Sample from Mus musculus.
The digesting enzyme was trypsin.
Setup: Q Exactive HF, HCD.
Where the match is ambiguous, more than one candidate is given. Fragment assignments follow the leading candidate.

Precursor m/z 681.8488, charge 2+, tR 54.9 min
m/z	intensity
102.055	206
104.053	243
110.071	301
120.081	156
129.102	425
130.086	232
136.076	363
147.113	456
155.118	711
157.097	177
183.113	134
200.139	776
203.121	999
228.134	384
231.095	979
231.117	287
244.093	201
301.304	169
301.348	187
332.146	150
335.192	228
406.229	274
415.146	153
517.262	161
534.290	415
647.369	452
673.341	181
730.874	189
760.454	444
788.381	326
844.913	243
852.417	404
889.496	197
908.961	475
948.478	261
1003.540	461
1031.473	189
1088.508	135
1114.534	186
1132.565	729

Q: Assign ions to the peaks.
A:
mz,ion
102.06,E immonium
104.05,M immonium
129.10,y1-H2O
130.09,y1-NH3
147.11,y1
203.12,a2
231.12,b2
244.09,internal-EN
335.19,y3
406.23,y4
517.26,y5-NH3
534.29,y5
647.37,y6
673.34,prec-NH3++
760.45,y7
889.50,y8
1003.54,y9

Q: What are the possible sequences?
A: VMENELIQASTK
Conf.: 0.99

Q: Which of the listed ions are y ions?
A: y1, y3, y4, y5, y6, y7, y8 and y9.

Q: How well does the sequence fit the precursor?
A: Against the calculated m/z of 681.8503, the error is -2.2 ppm.

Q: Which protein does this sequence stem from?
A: T-cell activation inhibitor, mitochondrial (TCAIM, Q66JZ4), residues 423 to 434.

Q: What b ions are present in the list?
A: b2.